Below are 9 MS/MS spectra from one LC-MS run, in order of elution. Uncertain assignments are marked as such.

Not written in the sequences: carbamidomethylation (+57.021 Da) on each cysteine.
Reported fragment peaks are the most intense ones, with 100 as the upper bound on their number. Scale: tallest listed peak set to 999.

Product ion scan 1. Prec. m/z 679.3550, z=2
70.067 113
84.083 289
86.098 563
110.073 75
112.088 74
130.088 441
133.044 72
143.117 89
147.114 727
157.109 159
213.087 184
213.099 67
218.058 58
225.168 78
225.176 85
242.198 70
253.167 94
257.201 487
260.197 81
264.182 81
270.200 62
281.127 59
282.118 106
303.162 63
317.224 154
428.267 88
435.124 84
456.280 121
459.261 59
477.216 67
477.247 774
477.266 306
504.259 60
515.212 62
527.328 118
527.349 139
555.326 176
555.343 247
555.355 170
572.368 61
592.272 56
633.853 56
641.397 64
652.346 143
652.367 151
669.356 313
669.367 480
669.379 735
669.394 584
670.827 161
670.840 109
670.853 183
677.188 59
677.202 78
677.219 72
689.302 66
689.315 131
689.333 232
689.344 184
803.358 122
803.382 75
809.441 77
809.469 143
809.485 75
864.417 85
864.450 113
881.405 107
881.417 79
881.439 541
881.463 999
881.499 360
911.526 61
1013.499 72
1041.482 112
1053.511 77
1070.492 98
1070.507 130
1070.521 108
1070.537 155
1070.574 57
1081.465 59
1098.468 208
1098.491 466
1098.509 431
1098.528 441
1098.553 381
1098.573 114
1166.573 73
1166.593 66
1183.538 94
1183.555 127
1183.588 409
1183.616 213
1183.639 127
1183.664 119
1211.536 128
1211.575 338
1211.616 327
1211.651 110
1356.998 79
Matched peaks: {"immonium P": 70.067, "immonium L/I": 86.098, "immonium R-NH3": 112.088, "y1-NH3": 130.088, "immonium C(cam)": 133.044, "y1": 147.114, "a2": 242.198, "b2-NH3": 253.167, "y2": 260.197, "y3": 317.224, "b3": 456.280, "y4": 477.247, "a4": 527.349, "b4": 555.343, "y5": 592.272, "b5-NH3": 652.367, "b5": 669.379, "precursor-NH3²⁺": 670.840, "y6": 689.333, "y7": 803.382, "b7-NH3": 864.450, "b7": 881.463, "a8": 1013.499, "b8": 1041.482, "y9-H2O": 1070.507, "a9": 1070.521, "b9": 1098.509, "y10-H2O": 1183.588, "b10": 1211.616}
Putative peptide: RLWVNPDCGLK 0.99
Calculated mass: 1356.6972 Da
Cleavages seen: 8 of 10
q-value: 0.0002

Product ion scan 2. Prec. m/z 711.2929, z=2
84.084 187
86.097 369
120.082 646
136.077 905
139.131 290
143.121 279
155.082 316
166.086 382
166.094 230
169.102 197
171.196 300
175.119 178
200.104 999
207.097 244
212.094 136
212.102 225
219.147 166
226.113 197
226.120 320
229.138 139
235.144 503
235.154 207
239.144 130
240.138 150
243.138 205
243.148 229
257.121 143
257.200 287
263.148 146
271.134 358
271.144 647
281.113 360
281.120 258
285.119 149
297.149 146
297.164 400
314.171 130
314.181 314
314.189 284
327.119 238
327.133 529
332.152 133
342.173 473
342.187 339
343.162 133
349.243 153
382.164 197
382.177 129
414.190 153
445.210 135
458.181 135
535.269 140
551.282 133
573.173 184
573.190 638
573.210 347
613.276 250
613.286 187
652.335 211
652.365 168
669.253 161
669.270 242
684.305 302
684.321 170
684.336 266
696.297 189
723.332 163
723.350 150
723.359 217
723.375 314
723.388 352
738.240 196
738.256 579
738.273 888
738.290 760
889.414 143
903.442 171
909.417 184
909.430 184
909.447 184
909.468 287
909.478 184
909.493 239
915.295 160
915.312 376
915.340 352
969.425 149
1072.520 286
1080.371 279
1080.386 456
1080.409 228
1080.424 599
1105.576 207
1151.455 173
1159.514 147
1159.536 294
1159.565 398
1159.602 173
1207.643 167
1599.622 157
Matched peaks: {"immonium F": 120.082, "y1": 166.086, "b3": 200.104, "b4": 271.144, "y2": 281.113, "a5": 314.181, "b5": 342.173, "b8-H2O": 535.269, "b9": 684.321, "y7": 738.273, "y11": 1080.409, "y12": 1151.455}
Putative peptide: AGAAAPGGMPGGDMDF 0.90
Calculated mass: 1420.5751 Da
Cleavages seen: 6 of 15
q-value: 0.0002

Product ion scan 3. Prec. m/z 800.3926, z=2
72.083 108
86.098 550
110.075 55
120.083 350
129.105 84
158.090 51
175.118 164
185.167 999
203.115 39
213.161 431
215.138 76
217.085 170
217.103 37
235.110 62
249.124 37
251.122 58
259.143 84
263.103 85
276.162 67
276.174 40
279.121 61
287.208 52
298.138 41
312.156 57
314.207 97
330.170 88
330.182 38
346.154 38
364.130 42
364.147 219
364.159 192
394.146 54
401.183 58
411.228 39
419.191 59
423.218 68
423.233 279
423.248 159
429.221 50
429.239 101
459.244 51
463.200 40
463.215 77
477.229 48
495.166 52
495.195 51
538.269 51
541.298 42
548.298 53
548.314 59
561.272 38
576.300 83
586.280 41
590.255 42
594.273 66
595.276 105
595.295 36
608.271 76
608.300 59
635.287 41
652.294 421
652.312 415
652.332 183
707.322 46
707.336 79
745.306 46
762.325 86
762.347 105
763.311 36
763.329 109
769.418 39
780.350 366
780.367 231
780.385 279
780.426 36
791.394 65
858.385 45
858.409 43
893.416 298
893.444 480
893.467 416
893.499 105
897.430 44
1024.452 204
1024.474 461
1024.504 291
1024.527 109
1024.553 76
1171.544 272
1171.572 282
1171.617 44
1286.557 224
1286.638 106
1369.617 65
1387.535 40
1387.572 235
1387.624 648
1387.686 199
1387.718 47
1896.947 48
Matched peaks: {"immonium V": 72.083, "immonium L/I": 86.098, "immonium F": 120.083, "y1-NH3": 158.090, "y1": 175.118, "a2": 185.167, "b2": 213.161, "int(IT)": 215.138, "int(FT)": 249.124, "y2-NH3": 259.143, "int(DF)": 263.103, "y2": 276.162, "b3": 314.207, "int(TDF)": 364.147, "b4-H2O": 411.228, "y3": 423.233, "b4": 429.239, "int(ITDF)": 477.229, "y4": 538.269, "b5": 576.300, "y10²⁺": 586.280, "y5": 595.276, "y6-NH3": 635.287, "y6": 652.312, "b6": 707.336, "y7-H2O": 762.347, "y7-NH3": 763.329, "y7": 780.367, "precursor-H2O²⁺": 791.394, "y8": 893.444, "y9": 1024.474, "y10": 1171.544, "y12-H2O": 1369.617, "y12": 1387.624}
Putative peptide: VITDFMLQGGDFTR 0.99
Calculated mass: 1598.7763 Da
Cleavages seen: 12 of 13
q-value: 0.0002

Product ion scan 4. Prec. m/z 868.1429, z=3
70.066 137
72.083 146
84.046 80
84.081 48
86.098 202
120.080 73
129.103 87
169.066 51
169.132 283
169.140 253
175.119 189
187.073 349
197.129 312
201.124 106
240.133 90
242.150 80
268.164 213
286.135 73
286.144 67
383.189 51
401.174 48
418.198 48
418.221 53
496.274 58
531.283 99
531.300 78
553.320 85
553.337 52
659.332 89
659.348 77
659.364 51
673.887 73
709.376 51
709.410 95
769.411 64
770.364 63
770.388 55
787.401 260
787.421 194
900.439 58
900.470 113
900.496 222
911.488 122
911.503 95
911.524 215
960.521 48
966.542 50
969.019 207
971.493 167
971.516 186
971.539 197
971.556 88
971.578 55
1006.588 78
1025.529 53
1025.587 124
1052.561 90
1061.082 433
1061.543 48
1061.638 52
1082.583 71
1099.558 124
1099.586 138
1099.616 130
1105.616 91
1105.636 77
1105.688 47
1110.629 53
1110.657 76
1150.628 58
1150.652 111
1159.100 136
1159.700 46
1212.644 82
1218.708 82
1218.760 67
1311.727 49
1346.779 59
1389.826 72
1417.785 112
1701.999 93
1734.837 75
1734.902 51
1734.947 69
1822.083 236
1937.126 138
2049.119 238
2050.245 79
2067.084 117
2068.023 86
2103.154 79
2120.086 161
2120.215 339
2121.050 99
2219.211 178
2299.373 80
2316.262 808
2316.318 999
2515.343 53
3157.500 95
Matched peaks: {"immonium P": 70.066, "immonium V": 72.083, "immonium L/I": 86.098, "y1": 175.119, "b2": 187.073, "int(PVA)": 268.164, "b3": 286.144, "b4": 383.189, "y3-NH3": 401.174, "y3": 418.198, "int(PVAID)": 496.274, "y4": 531.283, "y5": 659.348, "y6-NH3": 770.388, "y6": 787.401, "y7": 900.496, "y16²⁺": 911.524, "y17-NH3²⁺": 960.521, "y17²⁺": 969.019, "y8": 971.516, "y18²⁺": 1025.587, "y19-NH3²⁺": 1052.561, "y19²⁺": 1061.082, "y9": 1099.586, "y20²⁺": 1110.629, "y21-NH3²⁺": 1150.628, "y11": 1311.727, "y19-H2O": 2103.154}
Putative peptide: EGVPVAIDGRPVTVLQAIQQLNER 0.99
Calculated mass: 2601.4238 Da
Cleavages seen: 16 of 23
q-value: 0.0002

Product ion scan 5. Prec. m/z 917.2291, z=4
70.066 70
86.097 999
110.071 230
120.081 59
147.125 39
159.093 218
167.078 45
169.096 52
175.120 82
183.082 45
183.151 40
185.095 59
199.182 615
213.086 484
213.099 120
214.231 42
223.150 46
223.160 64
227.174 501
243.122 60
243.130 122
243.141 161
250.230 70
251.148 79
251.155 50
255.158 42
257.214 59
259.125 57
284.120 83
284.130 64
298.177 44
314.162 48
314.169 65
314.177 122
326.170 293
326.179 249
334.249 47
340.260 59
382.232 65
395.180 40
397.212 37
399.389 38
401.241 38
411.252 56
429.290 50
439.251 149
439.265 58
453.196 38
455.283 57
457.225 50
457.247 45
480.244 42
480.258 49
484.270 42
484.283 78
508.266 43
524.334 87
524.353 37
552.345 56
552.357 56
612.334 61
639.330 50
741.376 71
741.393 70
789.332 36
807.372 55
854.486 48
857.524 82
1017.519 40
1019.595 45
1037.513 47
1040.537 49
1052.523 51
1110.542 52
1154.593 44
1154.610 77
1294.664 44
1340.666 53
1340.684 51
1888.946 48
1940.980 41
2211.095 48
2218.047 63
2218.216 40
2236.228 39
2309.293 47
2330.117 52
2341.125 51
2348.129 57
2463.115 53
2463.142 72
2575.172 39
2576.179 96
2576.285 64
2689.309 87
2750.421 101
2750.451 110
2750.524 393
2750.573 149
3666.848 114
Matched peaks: {"immonium P": 70.066, "immonium L/I": 86.097, "immonium H": 110.071, "immonium W": 159.093, "a2": 199.182, "b2": 227.174, "int(APD)": 284.120, "int(IEA)": 314.169, "int(PDL)": 326.170, "b3": 340.260, "int(PDLL)": 439.251, "int(DLLL)": 455.283, "y4": 484.283, "y5": 612.334, "y6": 741.393, "y7": 854.486, "y8": 1040.537, "y18-NH3²⁺": 1052.523, "y9": 1154.593, "b21-H2O²⁺": 1154.610, "y11": 1340.684, "y16-NH3": 1888.946, "y19": 2218.047, "y20-NH3": 2330.117}
Putative peptide: LLIEAPDLLLLDEPTNHLDAESVNWLEQHLSK 0.90
Calculated mass: 3664.8988 Da
Cleavages seen: 10 of 31
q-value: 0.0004

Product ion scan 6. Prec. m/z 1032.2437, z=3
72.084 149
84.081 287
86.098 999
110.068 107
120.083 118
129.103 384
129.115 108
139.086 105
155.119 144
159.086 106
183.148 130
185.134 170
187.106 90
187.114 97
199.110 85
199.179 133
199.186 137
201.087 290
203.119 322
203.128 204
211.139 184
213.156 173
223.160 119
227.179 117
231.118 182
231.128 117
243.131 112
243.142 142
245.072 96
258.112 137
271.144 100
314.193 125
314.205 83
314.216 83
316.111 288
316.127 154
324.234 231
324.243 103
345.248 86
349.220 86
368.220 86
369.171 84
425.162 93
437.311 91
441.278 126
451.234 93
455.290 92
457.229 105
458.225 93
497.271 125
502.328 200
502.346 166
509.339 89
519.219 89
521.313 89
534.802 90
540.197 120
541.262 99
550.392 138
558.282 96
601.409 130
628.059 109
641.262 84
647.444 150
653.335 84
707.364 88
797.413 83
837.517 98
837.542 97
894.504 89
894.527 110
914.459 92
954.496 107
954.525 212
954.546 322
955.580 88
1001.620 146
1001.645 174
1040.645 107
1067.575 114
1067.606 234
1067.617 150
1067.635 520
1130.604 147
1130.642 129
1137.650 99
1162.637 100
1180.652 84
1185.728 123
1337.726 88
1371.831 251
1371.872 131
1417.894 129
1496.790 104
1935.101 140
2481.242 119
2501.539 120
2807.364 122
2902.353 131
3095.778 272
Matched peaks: {"immonium K-NH3": 84.081, "immonium L/I": 86.098, "y1-H2O": 129.103, "a2": 203.119, "b2": 231.118, "int(GEA)": 258.112, "y4": 502.346, "y5": 601.409, "b9": 954.546, "y9": 1001.645, "b10": 1067.635, "y13": 1371.831}
Putative peptide: VMQSGKPLLIIAEDVEGEALSTLVVNKIK 0.90
Calculated mass: 3093.7359 Da
Cleavages seen: 7 of 28
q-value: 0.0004

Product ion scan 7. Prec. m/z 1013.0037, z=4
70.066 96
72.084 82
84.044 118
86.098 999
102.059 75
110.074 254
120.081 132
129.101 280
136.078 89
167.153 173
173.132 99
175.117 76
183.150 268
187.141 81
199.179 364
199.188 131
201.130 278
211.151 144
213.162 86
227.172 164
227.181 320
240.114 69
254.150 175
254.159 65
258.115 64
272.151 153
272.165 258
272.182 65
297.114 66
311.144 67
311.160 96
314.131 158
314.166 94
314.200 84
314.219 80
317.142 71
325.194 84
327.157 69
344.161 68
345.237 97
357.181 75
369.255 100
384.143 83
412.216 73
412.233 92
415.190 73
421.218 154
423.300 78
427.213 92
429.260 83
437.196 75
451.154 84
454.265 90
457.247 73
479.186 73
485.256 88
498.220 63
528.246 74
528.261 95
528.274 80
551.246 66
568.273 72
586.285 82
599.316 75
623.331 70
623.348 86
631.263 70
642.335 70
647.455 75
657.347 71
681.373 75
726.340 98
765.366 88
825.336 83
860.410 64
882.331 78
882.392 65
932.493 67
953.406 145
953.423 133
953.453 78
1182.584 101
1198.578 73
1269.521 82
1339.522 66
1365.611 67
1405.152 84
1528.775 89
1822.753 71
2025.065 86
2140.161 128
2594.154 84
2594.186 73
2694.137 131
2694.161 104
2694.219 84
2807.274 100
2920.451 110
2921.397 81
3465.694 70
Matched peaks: {"immonium P": 70.066, "immonium E-H2O": 84.044, "immonium L/I": 86.098, "immonium H": 110.074, "b3-H2O": 254.150, "b3": 272.165, "y4": 437.196, "int(VEKP)": 454.265, "b5-NH3": 498.220, "b6-H2O": 568.273, "b6": 586.285, "y6": 631.263, "b8-H2O": 726.340, "y8": 825.336, "y10": 953.406, "y18": 1822.753, "y25": 2594.186, "y28": 2921.397}
Putative peptide: SALENAASIASLLLTTETLVVEKPAEEEADAGHGGHGHSH 0.60

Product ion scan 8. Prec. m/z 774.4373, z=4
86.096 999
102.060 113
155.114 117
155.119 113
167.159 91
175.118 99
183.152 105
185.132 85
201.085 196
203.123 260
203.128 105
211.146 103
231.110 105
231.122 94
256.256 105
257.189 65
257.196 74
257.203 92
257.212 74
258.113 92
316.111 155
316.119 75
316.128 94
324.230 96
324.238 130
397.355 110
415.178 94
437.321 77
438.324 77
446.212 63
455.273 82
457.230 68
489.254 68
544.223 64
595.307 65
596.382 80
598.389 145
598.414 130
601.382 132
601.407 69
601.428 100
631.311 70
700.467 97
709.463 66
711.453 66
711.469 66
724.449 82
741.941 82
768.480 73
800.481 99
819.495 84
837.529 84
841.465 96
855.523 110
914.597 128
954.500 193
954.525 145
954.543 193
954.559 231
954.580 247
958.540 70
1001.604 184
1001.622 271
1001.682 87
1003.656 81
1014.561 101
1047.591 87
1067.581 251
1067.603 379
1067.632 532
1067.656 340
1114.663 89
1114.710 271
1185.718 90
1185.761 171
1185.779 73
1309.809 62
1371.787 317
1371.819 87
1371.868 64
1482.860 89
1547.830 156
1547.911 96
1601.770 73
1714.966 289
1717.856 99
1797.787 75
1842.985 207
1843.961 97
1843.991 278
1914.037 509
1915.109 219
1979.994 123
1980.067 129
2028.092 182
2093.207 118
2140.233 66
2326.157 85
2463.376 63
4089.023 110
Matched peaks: {"immonium L/I": 86.096, "a2": 203.123, "int(AED)": 316.111, "int(PLL)": 324.230, "b4": 446.212, "y5": 601.407, "b6": 631.311, "y6": 700.467, "y14-H2O²⁺": 741.941, "y15²⁺": 800.481, "b8": 841.465, "y8": 914.597, "b9": 954.543, "y9": 1001.622, "y19²⁺": 1014.561, "b10": 1067.632, "y10": 1114.710, "y11": 1185.761, "y13": 1371.819, "y14-H2O": 1482.860, "y16": 1714.966, "y17": 1843.991, "y19": 2028.092}
Putative peptide: VMQSGKPLLIIAEDVEGEALSTLVVNKIK 0.99
Calculated mass: 3093.7359 Da
Cleavages seen: 15 of 28
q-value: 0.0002

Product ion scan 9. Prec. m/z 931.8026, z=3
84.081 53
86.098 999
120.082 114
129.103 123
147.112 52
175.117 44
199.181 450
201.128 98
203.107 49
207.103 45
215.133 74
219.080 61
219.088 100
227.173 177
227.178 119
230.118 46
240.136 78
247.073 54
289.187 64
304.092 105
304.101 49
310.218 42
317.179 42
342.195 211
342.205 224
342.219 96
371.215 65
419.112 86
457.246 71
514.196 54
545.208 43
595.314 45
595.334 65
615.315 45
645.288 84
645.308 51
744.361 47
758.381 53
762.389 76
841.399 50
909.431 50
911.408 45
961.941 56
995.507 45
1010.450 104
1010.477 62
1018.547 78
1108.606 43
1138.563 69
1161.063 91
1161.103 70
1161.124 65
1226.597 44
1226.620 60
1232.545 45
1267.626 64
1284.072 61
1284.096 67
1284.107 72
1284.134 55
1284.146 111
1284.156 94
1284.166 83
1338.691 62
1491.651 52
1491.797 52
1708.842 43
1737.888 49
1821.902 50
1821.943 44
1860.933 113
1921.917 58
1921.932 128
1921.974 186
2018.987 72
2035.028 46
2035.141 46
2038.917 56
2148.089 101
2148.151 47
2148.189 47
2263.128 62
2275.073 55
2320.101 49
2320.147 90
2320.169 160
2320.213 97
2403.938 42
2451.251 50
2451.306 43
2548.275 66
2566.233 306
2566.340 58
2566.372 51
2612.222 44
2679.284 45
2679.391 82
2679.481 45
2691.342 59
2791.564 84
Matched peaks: {"immonium K-NH3": 84.081, "immonium L/I": 86.098, "immonium F": 120.082, "y1-H2O": 129.103, "y1": 147.112, "a2": 199.181, "b2": 227.173, "y3": 289.187, "b3": 342.205, "b6": 645.288, "y7-H2O": 744.361, "b7": 758.381, "y8": 909.431, "y9": 1010.477, "y18²⁺": 1018.547, "y10": 1138.563, "y21²⁺": 1161.103, "y22²⁺": 1226.620, "y11": 1267.626, "y23²⁺": 1284.134, "y15": 1708.842, "y16": 1821.943}
Putative peptide: ILDMGDLLTLIEQAEKTFSQEEAAK 0.99
Calculated mass: 2792.4154 Da
Cleavages seen: 13 of 24
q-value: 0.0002

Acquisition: In terms of species, the sample is from Streptomyces globisporus. Experimental condition: material: mycelium; setting: rhizosphere isolate of wild medicinal plants; medium: ISP-4 broth; time: 3 days growth; extract: intracellular proteins, tryptic digest. The proteins had been digested by trypsin. The mass spectrometer was TripleTOF 5600.